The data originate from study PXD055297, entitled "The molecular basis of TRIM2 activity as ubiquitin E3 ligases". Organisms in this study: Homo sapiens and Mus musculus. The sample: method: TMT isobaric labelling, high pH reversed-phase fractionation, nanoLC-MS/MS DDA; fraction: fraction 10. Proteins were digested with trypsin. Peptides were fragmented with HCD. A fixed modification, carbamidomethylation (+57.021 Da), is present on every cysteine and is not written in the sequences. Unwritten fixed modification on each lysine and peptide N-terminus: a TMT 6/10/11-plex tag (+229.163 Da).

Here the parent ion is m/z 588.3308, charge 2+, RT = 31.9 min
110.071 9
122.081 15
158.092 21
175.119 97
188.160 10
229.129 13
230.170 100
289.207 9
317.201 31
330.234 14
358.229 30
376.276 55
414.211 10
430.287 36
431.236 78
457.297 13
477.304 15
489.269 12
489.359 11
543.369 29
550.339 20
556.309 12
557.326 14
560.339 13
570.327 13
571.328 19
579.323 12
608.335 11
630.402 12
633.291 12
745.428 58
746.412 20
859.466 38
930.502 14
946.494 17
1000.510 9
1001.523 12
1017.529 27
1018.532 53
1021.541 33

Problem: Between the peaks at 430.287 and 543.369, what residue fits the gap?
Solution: Gap: 113.082 | Match: leucine or isoleucine (L/I) | Residue mass: 113.084

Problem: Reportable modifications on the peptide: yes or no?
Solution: Negative.

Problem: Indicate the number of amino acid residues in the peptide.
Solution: Residue count: 9.

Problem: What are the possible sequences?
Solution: SLISDNAAR (prob. 0.99)

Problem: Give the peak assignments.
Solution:
- y1-NH3, 158.092
- y1, 175.119
- y2-NH3, 229.129
- cleaved tag, 230.170
- a1, 289.207
- b1, 317.201
- y4-NH3, 414.211
- b2, 430.287
- y4, 431.236
- b3, 543.369
- prec-H2O++, 579.323
- b4, 630.402
- y6, 633.291
- b5, 745.428
- b6, 859.466
- b7, 930.502

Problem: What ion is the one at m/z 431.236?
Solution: Ion y4 is the peak at m/z 431.236: the last 4 residues (NAAR), charge 1+.

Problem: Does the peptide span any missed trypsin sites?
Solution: There are none.

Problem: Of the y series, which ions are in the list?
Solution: y1, y4 and y6.